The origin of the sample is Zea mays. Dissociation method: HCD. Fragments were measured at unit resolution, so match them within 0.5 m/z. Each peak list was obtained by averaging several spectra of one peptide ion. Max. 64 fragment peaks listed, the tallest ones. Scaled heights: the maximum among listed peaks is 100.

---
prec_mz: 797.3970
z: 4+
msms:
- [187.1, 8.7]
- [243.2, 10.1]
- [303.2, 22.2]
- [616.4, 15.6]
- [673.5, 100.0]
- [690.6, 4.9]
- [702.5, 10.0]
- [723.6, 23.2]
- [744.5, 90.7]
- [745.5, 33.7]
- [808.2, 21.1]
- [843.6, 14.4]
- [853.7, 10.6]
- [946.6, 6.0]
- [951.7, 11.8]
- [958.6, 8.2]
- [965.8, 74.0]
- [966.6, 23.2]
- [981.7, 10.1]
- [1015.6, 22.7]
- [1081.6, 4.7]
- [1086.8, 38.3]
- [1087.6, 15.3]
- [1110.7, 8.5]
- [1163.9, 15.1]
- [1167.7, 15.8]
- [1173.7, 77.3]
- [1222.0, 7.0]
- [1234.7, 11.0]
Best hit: RSIPGIVEEEGYGARGEELEGDVAGALEQR (90%)
Modifications: none
Chemical formula: C134H216N40O50
Residues the ladder does not order: R1-V7, Y12-R15, G16-E18, L19-E20, A26-E28, Q29-R30
Fragment ions: 303.2 [y2], 616.4 [y5], 673.5 [y6], 723.6 [b7], 744.5 [y7], 745.5 [y7 13C], 808.2 [b15++], 843.6 [y8], 958.6 [y9], 965.8 [b18++], 981.7 [b9], 1015.6 [y10], 1086.8 [b20++], 1110.7 [b10], 1163.9 [b22-H2O++], 1167.7 [b11], 1222.0 [b23++]